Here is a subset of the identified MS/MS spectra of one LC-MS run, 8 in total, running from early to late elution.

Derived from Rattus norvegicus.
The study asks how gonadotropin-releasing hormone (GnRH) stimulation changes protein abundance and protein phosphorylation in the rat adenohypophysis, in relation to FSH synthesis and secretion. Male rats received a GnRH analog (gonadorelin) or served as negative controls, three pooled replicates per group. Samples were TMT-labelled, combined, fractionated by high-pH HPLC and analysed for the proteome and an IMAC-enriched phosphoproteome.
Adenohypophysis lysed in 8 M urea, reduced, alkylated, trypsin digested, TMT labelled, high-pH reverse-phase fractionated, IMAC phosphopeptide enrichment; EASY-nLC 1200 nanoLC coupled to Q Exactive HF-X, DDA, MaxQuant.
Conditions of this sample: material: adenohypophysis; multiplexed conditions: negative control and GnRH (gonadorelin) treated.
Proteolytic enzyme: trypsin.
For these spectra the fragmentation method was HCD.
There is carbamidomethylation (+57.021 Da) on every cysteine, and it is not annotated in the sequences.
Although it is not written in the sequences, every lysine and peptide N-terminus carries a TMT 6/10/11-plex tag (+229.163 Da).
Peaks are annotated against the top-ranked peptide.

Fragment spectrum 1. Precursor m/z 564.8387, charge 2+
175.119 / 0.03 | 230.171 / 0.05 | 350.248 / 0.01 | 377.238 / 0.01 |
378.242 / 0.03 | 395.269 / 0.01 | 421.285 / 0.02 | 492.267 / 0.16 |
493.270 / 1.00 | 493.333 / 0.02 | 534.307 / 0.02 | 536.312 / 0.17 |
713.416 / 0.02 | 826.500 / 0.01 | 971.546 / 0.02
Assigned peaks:
175.119	y1
230.171	whole tag
713.416	b5
826.500	b6
Peptide matches: {"AVNQAIQR": "strong, 90%"}
Bond coverage: 3 of 7; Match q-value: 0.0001; Order taken from the database: A1-A5

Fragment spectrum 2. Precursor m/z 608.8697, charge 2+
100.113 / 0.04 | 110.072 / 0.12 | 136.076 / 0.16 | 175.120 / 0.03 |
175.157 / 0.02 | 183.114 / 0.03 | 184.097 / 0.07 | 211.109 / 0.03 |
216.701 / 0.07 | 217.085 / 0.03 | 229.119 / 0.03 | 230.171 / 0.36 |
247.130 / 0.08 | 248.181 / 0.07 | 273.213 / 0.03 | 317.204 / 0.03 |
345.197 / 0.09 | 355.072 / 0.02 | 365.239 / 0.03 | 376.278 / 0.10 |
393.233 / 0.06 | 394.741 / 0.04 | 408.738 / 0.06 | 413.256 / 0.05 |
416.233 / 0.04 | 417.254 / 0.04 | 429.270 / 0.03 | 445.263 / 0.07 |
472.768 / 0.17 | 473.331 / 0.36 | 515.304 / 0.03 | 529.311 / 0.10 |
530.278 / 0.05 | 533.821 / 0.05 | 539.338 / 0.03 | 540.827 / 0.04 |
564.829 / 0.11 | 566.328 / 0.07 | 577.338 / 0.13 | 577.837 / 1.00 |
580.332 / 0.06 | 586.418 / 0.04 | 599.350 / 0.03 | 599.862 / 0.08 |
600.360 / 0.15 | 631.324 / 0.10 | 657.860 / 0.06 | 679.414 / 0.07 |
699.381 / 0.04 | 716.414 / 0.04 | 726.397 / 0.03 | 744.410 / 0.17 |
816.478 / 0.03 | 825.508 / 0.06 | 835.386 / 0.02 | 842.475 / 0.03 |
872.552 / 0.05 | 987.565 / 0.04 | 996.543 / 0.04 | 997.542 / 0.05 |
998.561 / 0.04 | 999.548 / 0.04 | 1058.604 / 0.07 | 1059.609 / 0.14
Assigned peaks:
230.171	whole tag
317.204	a1
345.197	b1
376.278	y1
416.233	b2
473.331	y2
530.278	b3
586.418	y3
599.862	prec-H2O++
600.360	prec-NH3++
631.324	b4
716.414	a5
726.397	b5-H2O
744.410	b5
872.552	y6
Peptide matches: {"DANTLPK": "very strong, 99%"}
Bond coverage: 6 of 6; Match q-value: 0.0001; Order taken from the database: none

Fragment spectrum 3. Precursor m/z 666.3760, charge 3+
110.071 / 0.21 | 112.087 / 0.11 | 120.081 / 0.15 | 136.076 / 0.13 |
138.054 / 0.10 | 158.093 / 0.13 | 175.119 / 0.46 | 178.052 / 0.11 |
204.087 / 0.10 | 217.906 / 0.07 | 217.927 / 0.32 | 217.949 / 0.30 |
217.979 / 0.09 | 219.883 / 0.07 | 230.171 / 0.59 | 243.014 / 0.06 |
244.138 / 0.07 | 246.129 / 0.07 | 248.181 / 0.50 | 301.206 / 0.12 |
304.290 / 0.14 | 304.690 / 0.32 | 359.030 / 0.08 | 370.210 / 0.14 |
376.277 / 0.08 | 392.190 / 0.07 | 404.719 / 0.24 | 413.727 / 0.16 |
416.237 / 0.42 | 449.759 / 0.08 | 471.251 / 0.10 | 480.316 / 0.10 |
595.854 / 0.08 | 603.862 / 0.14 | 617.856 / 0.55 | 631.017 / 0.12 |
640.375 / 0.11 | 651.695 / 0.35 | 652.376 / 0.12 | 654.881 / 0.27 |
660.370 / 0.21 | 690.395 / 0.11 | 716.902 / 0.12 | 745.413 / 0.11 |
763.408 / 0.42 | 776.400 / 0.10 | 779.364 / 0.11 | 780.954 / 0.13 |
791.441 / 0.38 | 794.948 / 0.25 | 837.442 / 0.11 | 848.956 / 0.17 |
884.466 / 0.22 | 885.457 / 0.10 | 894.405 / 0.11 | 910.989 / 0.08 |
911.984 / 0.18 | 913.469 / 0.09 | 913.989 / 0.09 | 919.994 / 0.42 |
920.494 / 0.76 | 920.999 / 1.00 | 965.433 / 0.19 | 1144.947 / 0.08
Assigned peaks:
112.087	imm R-NH3
120.081	imm F
158.093	y1-NH3
175.119	y1
230.171	whole tag
244.138	y2-H2O
301.206	b1
392.190	y3-NH3
416.237	b2
617.856	b8++
660.370	prec-H2O+++
690.395	y11++
716.902	b10++
745.413	b11++
763.408	y7
776.400	b6
791.441	y13++
794.948	b12++
848.956	y14++
Peptide matches: {"ADTTTGTKPTGVFSR": "very strong, 99%"}
Bond coverage: 9 of 14; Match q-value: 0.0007; Order taken from the database: T5-G6, T7-K8, P9-T10, F13-S14

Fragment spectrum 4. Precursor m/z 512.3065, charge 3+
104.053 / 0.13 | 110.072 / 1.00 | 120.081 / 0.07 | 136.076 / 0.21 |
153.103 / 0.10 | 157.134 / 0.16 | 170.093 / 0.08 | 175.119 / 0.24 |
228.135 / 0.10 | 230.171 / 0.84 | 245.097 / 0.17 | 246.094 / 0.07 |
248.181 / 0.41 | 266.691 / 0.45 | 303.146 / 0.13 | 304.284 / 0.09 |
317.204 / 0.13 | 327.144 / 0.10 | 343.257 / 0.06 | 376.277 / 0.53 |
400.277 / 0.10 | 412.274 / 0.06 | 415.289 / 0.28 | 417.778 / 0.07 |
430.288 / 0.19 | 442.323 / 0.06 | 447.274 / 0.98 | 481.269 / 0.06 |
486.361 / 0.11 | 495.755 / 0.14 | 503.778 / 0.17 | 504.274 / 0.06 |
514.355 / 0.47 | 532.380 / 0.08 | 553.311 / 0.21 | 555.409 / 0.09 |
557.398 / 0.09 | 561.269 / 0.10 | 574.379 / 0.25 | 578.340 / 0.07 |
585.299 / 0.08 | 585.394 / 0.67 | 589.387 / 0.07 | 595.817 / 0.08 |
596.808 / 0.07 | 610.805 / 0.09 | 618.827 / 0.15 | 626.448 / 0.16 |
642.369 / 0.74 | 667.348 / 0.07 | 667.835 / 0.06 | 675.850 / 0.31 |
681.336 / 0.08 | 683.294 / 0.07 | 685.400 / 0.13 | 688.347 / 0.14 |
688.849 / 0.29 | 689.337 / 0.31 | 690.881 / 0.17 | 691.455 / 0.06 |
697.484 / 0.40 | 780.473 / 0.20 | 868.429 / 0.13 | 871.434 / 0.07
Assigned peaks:
136.076	imm Y
230.171	whole tag
317.204	b1
376.277	y1
412.274	b2-H2O
430.288	b2
447.274	y5++
481.269	b6++
553.311	y7++
574.379	y3
642.369	b4
Peptide matches: {"SIPDYRPTK": "strong, 95%"}
Bond coverage: 5 of 8; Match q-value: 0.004; Order taken from the database: P3-D4, Y5-R6, P7-T8

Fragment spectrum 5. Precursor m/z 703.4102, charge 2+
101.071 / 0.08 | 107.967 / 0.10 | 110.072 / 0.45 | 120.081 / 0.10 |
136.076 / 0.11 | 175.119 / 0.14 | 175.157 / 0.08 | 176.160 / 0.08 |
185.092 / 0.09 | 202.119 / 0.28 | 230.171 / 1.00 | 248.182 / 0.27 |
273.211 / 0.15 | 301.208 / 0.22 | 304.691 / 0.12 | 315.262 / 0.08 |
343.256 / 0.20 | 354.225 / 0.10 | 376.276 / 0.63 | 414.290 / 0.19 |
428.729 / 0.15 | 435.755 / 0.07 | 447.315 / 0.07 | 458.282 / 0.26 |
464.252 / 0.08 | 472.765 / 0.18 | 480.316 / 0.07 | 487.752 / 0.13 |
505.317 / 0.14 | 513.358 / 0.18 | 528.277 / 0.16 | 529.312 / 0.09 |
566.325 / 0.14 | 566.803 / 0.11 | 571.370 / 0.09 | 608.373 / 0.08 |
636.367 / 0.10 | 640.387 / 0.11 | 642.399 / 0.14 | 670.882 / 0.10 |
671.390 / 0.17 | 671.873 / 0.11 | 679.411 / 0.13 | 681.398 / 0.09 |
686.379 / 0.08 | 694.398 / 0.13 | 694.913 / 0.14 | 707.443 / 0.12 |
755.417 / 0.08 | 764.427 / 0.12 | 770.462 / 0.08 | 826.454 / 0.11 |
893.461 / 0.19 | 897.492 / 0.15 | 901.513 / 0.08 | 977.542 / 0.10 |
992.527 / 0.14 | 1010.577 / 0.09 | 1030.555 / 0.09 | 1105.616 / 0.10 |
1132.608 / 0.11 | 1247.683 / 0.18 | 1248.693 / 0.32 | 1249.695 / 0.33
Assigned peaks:
101.071	imm Q
230.171	whole tag
273.211	a1
301.208	b1
376.276	y1
414.290	b2
505.317	y2
513.358	b3
636.367	y3
642.399	b4
694.398	prec-H2O++
764.427	y4
770.462	b5
893.461	y5
901.513	b6
992.527	y6
1030.555	b7
1105.616	y7
Peptide matches: {"ALVEQMEK": "very strong, 99%"}
Bond coverage: 7 of 7; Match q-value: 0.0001; Order taken from the database: none

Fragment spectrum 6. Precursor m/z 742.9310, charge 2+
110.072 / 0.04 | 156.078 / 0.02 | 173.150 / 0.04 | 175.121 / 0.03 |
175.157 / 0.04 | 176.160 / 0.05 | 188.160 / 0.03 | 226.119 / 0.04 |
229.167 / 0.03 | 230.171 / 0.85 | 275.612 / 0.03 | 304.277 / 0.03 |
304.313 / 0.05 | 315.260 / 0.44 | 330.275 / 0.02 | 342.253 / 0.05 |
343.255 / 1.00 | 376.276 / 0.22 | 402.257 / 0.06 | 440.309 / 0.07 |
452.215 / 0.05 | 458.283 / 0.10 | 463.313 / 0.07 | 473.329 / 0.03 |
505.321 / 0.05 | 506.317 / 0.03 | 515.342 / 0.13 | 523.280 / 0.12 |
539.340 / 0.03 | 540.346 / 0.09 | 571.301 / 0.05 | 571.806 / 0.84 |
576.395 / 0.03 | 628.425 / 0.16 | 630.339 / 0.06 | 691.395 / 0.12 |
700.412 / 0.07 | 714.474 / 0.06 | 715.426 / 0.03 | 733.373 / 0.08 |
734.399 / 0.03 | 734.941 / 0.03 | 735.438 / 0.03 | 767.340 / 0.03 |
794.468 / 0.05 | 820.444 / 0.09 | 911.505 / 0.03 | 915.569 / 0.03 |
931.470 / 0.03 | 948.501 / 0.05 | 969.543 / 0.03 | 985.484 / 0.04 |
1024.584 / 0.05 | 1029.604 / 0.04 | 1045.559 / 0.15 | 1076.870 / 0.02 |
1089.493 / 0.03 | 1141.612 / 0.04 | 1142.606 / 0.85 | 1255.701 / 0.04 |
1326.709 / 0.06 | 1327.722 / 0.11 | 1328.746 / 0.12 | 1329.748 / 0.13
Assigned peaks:
226.119	int. PQ
230.171	whole tag
315.260	a1
343.255	b1
376.276	y1
440.309	b2
452.215	int. PPQE
505.321	y2
523.280	y6++
571.806	y7++
691.395	y3
767.340	int. PPQEWE
794.468	b5
820.444	y4
931.470	y5-NH3
948.501	y5
1045.559	y6
1142.606	y7
Peptide matches: {"LPPQEWEK": "very strong, 99%"}
Bond coverage: 7 of 7; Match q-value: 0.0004; Order taken from the database: none

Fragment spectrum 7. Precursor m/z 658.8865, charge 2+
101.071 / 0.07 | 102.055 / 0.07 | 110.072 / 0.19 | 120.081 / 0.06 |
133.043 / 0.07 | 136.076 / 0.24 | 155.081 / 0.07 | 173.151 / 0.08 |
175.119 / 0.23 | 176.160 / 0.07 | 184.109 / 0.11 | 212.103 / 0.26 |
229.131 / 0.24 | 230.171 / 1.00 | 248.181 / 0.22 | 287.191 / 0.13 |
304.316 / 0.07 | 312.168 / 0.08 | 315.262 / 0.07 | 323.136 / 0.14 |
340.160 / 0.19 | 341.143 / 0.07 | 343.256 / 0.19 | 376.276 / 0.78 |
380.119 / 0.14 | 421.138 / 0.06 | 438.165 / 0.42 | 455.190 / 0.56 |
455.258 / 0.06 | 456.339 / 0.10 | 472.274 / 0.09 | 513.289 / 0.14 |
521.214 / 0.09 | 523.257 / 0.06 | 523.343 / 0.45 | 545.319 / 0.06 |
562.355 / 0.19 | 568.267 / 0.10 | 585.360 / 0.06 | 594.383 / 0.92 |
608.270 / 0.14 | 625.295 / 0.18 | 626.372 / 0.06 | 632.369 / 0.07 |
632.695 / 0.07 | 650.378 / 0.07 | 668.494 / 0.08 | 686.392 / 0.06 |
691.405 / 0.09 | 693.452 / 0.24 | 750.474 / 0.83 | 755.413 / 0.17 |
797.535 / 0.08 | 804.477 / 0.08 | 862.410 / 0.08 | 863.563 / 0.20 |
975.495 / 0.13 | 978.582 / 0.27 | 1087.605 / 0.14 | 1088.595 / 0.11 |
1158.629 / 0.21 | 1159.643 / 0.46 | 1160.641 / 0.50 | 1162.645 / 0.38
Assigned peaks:
102.055	imm E
230.171	whole tag
287.191	b1
376.276	y1
513.289	b3
562.355	y2
626.372	b4
650.378	prec-NH3++
691.405	y3
755.413	b5
804.477	y4
Peptide matches: {"GPELEWK": "strong, 90%"}
Bond coverage: 5 of 6; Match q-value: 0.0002; Order taken from the database: P2-E3

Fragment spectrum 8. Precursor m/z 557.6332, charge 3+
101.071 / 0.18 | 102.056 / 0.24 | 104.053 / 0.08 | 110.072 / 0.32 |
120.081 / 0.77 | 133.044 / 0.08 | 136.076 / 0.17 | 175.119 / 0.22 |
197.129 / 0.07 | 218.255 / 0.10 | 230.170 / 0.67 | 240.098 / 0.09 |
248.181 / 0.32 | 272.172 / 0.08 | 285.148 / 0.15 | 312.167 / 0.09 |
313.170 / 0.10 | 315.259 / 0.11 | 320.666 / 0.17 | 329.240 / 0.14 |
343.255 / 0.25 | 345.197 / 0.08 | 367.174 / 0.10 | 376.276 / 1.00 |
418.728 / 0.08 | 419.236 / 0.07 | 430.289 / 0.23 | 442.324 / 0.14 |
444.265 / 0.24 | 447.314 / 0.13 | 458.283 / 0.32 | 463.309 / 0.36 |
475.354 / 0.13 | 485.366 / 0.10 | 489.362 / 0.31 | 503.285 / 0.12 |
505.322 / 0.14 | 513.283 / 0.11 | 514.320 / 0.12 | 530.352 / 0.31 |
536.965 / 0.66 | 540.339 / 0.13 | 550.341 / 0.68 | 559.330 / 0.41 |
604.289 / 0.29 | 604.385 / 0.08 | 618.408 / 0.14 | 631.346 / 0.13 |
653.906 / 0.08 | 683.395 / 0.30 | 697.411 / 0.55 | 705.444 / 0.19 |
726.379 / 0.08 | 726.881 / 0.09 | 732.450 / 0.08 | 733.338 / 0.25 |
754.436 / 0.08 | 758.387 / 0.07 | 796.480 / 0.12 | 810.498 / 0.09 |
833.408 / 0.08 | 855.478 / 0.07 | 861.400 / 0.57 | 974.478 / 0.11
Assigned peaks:
101.071	imm Q
102.056	imm E
120.081	imm F
133.044	imm C(cam)
230.170	whole tag
345.197	b1
376.276	y1
444.265	b2
463.309	y2
550.341	y3
604.289	b3
697.411	y4
733.338	b4
810.498	y5
833.408	a5
861.400	b5
974.478	b6
Peptide matches: {"DVCEQIFSSK": "very strong, 99%"}
Bond coverage: 9 of 9; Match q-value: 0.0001; Order taken from the database: none